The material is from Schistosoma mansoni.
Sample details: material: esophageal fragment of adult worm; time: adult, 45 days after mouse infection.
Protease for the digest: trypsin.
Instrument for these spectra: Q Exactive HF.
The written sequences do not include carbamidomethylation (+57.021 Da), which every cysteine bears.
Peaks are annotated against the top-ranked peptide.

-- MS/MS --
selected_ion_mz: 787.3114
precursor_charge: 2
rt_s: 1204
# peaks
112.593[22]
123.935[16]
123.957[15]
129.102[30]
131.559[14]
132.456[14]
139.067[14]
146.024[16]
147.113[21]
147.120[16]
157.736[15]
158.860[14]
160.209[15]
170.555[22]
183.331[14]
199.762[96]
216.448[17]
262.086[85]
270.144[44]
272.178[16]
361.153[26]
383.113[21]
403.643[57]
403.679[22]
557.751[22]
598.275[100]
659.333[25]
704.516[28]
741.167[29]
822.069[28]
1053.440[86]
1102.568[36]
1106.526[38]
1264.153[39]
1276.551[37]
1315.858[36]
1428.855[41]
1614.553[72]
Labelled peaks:
  147.113 y1
  598.275 y5
  1053.440 y9
  262.086 b2
  361.153 b3
  129.102 y1-H2O
Leading candidate: TCVCPDNEPGCHK 90%
Modifications: only the fixed ones; Calculated monoisotopic mass: 1572.6119 Da; Mass error: -2.3 ppm; Share of listed intensity explained: 28%; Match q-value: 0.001; Residues whose order the peaks leave open: T1-C2, P5-E8, P9-H12